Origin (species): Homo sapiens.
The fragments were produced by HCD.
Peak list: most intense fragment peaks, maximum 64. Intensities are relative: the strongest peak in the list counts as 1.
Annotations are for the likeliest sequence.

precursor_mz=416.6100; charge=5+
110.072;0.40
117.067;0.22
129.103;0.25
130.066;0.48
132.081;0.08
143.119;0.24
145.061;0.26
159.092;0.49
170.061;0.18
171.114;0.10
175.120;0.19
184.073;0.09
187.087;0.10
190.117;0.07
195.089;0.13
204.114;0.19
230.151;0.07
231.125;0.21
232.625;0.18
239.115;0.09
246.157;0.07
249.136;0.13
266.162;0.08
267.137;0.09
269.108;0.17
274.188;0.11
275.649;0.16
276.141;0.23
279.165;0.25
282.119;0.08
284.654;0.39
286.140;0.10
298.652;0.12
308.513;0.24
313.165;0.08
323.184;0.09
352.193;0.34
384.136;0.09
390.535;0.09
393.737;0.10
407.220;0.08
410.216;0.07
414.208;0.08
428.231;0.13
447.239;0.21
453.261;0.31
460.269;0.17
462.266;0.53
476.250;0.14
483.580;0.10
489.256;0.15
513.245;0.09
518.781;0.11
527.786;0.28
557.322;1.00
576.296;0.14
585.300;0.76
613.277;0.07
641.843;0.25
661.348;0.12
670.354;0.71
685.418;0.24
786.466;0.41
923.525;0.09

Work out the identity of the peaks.
y1 = 175.120 | y2 = 274.188 | y3 = 460.269 | y4 = 557.322 | y4^2 = 279.165 | y5 = 685.418 | y6 = 786.466 | y6^2 = 393.737 | y7 = 923.525 | y7^2 = 462.266 | y7^3 = 308.513 | y8^2 = 527.786 | y8^3 = 352.193 | y9^2 = 585.300 | y9^3 = 390.535 | y10^2 = 641.843 | y10^3 = 428.231 | y11^2 = 670.354 | y11^3 = 447.239 | y12^3 = 476.250 | b2 = 266.162 | b3 = 323.184 | b4 = 410.216 | b5^2 = 298.652 | b10^2 = 513.245 | y7-18^2 = 453.261 | y8-18^2 = 518.781 | y9-18^2 = 576.296 | y11-18^2 = 661.348 | b2-17 = 249.136 | int. GS-28 = 117.067 | int. GL-28 = 143.119 | int. GS = 145.061 | int. GL = 171.114 | int. HG = 195.089 | int. TK = 230.151 | int. HT = 239.115 | int. MH = 269.108 | int. HGS = 282.119 | int. GLD = 286.140 | int. DMH = 384.136 | immonium H = 110.072 | immonium W = 159.092

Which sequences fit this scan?
KHGSWGSGLDMHTKPWVR (highly likely, 90%)

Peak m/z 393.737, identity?
m/z 393.737: y6^2, the last 6 residues (TKPWVR), charge 2+.

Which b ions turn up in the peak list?
b2, b3, b4, b5 and b10.

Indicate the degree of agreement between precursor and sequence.
Theoretical m/z 416.6126; mass error -6.4 ppm.